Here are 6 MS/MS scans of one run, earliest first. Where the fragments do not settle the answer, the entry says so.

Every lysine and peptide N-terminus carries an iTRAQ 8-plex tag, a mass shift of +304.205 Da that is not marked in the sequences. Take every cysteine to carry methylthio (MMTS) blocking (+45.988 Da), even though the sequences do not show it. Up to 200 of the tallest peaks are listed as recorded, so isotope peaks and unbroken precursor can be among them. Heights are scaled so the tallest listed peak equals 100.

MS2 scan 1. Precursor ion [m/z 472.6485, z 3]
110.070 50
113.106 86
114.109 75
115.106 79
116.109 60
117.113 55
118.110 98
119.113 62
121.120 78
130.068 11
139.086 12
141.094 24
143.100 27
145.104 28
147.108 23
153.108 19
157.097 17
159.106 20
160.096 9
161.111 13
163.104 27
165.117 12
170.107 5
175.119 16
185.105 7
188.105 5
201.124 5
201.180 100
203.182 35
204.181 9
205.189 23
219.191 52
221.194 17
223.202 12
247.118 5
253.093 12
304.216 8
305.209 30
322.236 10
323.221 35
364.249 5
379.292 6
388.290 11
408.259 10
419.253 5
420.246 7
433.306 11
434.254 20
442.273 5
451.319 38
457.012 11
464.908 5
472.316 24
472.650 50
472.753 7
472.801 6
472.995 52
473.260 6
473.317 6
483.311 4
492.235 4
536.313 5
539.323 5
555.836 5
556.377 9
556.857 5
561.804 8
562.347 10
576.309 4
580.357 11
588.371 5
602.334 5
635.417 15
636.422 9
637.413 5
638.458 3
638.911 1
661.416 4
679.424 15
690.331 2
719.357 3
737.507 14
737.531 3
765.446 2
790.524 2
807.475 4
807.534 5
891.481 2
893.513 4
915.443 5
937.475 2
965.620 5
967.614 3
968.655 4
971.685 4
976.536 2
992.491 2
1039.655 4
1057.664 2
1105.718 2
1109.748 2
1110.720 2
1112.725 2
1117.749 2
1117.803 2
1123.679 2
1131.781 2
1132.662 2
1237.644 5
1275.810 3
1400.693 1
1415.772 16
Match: unidentified

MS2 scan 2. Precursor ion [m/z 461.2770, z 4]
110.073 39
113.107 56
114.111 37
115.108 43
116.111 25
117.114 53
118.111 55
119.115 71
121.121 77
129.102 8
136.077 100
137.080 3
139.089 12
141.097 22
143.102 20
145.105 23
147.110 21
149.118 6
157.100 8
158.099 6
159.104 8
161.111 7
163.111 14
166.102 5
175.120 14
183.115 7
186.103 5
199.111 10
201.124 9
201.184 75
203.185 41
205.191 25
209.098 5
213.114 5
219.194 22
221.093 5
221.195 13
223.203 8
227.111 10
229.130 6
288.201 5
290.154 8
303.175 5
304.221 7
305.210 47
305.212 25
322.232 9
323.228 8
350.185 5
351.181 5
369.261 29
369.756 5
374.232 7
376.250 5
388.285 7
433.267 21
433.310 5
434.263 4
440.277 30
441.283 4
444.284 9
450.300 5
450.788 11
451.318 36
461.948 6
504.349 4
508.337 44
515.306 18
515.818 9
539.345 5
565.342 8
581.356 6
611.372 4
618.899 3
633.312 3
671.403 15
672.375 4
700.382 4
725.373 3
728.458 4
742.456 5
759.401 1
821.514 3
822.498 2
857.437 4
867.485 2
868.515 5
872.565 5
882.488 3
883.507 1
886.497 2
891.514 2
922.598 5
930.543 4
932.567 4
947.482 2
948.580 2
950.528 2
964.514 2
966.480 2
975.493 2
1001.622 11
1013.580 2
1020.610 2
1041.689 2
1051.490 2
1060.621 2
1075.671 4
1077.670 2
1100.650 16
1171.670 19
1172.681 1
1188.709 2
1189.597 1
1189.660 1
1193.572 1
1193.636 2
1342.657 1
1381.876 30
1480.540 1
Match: KYEAAYGK, probability 0.99
Chemical formula: C64[13C]21H136N19[15N]3O22 | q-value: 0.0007 | From protein: Trifunctional enzyme subunit alpha, mitochondrial (HADHA, P40939)
Annotation: {"113.107": "reporter ion", "114.111": "reporter ion", "115.108": "reporter ion", "116.111": "reporter ion", "117.114": "reporter ion", "118.111": "reporter ion", "119.115": "reporter ion", "121.121": "reporter ion", "136.077": "Imm-Y", "137.080": "Imm-Y 13C", "305.210": "tag ion", "369.261": "b(1)(2+)", "450.788": "b(2)(2+)", "451.318": "y(1)", "508.337": "y(2)", "515.306": "b(3)(2+)", "671.403": "y(3)", "872.565": "a(2)", "1001.622": "a(3)", "1100.650": "b(4)", "1171.670": "b(5)", "1172.681": "b(5) 13C"}

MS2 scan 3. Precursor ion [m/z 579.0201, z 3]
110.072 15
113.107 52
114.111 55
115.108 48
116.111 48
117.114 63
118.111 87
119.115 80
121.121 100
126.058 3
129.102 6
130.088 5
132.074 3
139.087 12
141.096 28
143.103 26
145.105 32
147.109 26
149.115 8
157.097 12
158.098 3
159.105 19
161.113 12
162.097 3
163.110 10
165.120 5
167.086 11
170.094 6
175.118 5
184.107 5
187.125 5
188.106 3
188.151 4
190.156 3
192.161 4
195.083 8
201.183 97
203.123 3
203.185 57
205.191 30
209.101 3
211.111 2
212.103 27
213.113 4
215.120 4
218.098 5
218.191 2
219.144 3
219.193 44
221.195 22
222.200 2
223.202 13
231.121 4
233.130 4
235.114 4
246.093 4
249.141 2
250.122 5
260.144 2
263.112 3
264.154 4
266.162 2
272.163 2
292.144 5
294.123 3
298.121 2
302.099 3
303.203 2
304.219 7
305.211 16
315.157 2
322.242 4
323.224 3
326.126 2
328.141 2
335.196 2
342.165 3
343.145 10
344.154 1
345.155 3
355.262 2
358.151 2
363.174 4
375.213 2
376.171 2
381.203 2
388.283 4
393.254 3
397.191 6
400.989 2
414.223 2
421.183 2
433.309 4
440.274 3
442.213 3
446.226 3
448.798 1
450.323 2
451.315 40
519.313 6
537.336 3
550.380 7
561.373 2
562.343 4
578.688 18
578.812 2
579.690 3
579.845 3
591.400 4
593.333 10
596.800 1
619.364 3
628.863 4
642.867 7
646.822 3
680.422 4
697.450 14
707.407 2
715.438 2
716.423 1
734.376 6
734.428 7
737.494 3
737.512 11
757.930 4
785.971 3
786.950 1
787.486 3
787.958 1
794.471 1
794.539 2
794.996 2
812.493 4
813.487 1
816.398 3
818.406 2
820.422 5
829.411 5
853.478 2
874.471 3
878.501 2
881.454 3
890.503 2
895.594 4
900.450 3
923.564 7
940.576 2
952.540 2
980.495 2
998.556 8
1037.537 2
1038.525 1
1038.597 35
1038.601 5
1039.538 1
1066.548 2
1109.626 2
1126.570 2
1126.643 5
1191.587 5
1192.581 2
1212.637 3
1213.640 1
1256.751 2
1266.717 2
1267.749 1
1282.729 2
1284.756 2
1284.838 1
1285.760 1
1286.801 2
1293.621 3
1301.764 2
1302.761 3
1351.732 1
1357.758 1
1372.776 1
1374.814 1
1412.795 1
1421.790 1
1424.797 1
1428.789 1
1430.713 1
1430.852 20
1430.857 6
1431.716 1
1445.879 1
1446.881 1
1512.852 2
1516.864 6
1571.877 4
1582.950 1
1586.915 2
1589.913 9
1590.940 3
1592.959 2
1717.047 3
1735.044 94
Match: KGEDFVK, probability 0.90
Chemical formula: C58[13C]21H131N18[15N]3O21 | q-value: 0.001 | From protein: Malate dehydrogenase, mitochondrial (MDH2, P40926)
Annotation: {"113.107": "reporter ion", "114.111": "reporter ion", "115.108": "reporter ion", "116.111": "reporter ion", "117.114": "reporter ion", "118.111": "reporter ion", "119.115": "reporter ion", "121.121": "reporter ion", "305.211": "tag ion", "451.315": "y(1)", "550.380": "y(2)", "593.333": "b(5)(2+)", "642.867": "b(6)(2+)", "680.422": "y(3)-NH3", "697.450": "y(3)", "737.512": "b(1)", "794.471": "y(4)-H2O", "794.539": "b(2)", "812.493": "y(4)", "895.594": "a(3)", "923.564": "b(3)", "998.556": "y(6)", "1038.601": "b(4)", "1266.717": "b(6)-H2O", "1284.756": "b(6)", "1285.760": "b(6) 13C", "1735.044": "prec"}

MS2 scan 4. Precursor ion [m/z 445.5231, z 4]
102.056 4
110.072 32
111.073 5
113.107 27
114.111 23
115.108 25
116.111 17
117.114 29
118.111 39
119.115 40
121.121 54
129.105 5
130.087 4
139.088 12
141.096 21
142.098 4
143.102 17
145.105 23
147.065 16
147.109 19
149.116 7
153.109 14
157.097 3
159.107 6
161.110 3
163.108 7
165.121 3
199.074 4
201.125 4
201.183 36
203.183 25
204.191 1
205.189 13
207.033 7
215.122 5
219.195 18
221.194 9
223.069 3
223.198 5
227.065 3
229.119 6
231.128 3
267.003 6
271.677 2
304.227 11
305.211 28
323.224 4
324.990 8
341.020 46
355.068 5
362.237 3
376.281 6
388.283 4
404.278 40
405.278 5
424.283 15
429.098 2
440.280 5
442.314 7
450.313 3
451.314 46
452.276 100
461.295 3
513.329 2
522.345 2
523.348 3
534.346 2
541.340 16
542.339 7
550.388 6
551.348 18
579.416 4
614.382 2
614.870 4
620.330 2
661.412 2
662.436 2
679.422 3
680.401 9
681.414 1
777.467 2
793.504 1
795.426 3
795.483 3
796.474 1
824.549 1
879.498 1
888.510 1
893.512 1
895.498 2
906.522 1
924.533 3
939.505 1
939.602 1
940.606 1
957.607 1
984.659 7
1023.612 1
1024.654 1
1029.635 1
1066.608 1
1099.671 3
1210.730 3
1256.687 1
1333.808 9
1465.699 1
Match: FVEDTKK, probability 0.99
Chemical formula: C60[13C]21H135N18[15N]3O22 | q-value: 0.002 | From protein: Carbonyl reductase [NADPH] 1 (CBR1, P16152)
Annotation: {"102.056": "Imm-E", "113.107": "reporter ion", "114.111": "reporter ion", "115.108": "reporter ion", "116.111": "reporter ion", "117.114": "reporter ion", "118.111": "reporter ion", "119.115": "reporter ion", "121.121": "reporter ion", "305.211": "tag ion", "424.283": "a(1)", "442.314": "y(2)(2+)", "451.314": "y(1)", "452.276": "b(1)", "523.348": "a(2)", "541.340": "y(4)-H2O(2+)", "551.348": "b(2)", "614.870": "y(5)(2+)", "680.401": "b(3)", "795.426": "b(4)", "984.659": "y(3)", "1099.671": "y(4)", "1210.730": "y(5)-H2O"}

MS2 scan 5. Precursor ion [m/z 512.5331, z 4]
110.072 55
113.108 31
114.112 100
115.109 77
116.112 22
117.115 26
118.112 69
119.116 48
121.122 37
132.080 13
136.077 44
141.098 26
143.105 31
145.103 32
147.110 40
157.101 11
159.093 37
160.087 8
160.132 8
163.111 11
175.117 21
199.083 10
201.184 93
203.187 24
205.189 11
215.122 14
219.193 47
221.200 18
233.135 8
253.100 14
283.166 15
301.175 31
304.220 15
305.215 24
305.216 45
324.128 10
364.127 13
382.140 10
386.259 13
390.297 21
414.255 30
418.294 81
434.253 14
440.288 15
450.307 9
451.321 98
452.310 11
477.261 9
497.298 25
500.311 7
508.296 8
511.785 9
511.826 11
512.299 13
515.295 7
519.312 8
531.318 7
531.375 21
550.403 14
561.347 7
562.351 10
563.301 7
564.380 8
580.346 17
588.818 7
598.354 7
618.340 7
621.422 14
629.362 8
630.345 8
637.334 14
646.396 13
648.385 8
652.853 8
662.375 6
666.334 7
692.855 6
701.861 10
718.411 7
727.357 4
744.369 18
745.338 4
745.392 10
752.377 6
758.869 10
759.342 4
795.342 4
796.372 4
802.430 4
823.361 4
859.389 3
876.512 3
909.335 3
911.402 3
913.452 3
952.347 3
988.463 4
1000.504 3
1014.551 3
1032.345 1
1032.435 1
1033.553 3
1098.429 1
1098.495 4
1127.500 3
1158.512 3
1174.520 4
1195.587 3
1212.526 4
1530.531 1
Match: ILNEMRDQYEK, probability 0.99
Chemical formula: C75[13C]14H147N23[15N]2O27S | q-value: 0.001
Annotation: {"113.108": "reporter ion", "114.112": "reporter ion", "115.109": "reporter ion", "116.112": "reporter ion", "117.115": "reporter ion", "118.112": "reporter ion", "119.116": "reporter ion", "121.122": "reporter ion", "136.077": "Imm-Y", "305.215": "tag ion", "390.297": "a(1)", "418.294": "b(1)", "451.321": "y(1)", "531.318": "b(6)(2+)", "531.375": "b(2)", "562.351": "y(2)-H2O", "563.301": "y(6)-NH3(2+)", "588.818": "b(7)(2+)", "637.334": "y(7)(2+)", "652.853": "b(8)(2+)", "692.855": "y(8)-H2O(2+)", "701.861": "y(8)(2+)", "758.869": "y(9)(2+)"}

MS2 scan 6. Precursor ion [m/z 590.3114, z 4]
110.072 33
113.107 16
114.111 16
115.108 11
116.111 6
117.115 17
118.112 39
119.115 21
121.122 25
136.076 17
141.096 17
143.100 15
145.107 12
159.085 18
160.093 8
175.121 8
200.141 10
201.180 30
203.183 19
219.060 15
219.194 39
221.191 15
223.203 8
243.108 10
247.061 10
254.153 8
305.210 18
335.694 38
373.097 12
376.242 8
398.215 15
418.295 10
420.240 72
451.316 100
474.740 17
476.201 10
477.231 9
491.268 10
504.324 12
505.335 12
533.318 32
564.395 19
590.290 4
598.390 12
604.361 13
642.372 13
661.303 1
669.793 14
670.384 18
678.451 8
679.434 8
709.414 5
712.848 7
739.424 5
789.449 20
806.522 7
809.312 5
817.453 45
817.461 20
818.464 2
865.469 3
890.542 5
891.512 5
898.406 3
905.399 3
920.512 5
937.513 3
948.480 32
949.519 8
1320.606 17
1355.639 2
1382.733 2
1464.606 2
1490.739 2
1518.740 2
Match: DIHFMPCSGLTGANLK, probability 0.60; alternatively DIHFMPCSGLTGANIK, probability 0.35
Annotation, assuming the first: {"110.072": "Imm-H", "113.107": "reporter ion", "114.111": "reporter ion", "115.108": "reporter ion", "116.111": "reporter ion", "117.115": "reporter ion", "118.112": "reporter ion", "119.115": "reporter ion", "121.122": "reporter ion", "243.108": "int GAN", "305.210": "tag ion", "335.694": "b(3)(2+)", "398.215": "int IHF", "420.240": "b(1)", "451.316": "y(1)", "474.740": "b(5)(2+)", "505.335": "a(2)", "533.318": "b(2)", "564.395": "y(2)", "642.372": "a(3)", "669.793": "b(9)(2+)", "670.384": "b(3)", "678.451": "y(3)", "789.449": "a(4)", "817.453": "b(4)", "890.542": "y(6)-NH3", "948.480": "b(5)", "1320.606": "b(9)-H2O"}

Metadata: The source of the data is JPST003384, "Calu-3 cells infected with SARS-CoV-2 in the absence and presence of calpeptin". Sample organism: Homo sapiens. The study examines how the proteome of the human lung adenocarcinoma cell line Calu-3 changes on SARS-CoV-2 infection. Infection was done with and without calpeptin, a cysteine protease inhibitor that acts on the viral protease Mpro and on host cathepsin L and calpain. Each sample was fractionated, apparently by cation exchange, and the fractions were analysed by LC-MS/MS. The sample: strain: Calu-3; material: cells. Digestion enzyme: trypsin. MS used: TripleTOF 5600.